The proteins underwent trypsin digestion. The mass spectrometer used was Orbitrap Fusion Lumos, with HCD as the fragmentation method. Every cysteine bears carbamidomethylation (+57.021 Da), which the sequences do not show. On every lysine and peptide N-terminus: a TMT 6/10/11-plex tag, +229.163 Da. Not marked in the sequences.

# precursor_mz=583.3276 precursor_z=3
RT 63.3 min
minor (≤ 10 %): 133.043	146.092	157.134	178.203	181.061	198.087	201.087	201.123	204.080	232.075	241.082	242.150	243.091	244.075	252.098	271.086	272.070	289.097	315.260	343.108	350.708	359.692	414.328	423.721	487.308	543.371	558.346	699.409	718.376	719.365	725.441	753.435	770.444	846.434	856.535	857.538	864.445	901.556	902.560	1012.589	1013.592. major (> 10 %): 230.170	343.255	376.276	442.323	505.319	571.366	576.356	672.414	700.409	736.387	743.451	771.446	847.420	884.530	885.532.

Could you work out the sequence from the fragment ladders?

Taking the precursor at m/z 583.3276 with its charge of 3+, we get a neutral mass of 1746.961 Da.

y ions in order from the C-terminus, measured from water plus a proton (19.018):
y1 376.276: +357.258 = K(+229.16)
y2 505.319: +129.043 = E
y3 576.356: +71.037 = A
y4 736.387: +160.031 = C(+57.02)
y5 864.445: +128.058 = Q
MH+ minus the last y ion: 883.52 = residues left unassigned

b series (read from the N-terminus; start 1.007, a proton):
b1 343.255: +342.248 = L/I with the terminal +229.16
b2 442.323: +99.068 = V
b3 571.366: +129.043 = E
b4 700.409: +129.043 = E
b5 771.446: +71.037 = A
b6 884.530: +113.084 = L/I
b7 1012.589: +128.059 = Q

The match is the peptide LVEEAIQCAEK. Its calculated mass is 1746.959 Da. Note that the steps do not separate L from I.

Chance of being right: 99%
Peak assignments: 771.45 b5, 700.41 b4, 576.36 y3, 505.32 y2, 736.39 y4, 376.28 y1, 571.37 b3, 885.53 b6 isotope, 230.17 intact tag, 884.53 b6, 442.32 b2, 847.42 y5-NH3, 743.45 a5, 343.26 b1, 672.41 a4, 864.45 y5, 423.72 y5-H2O++, 487.31 y2-H2O, 133.04 C(cam) immonium, 315.26 a1, 204.08 int. CA-CO, 1012.59 b7, 856.54 a6, 242.15 int. IQ, 543.37 a3, 753.44 b5-H2O, 558.35 y3-H2O, 846.43 y5-H2O, 289.10 int. QC, 414.33 a2, 719.37 y4-NH3, 232.08 int. CA, 718.38 y4-H2O, 201.09 int. EA, 359.69 y4-H2O++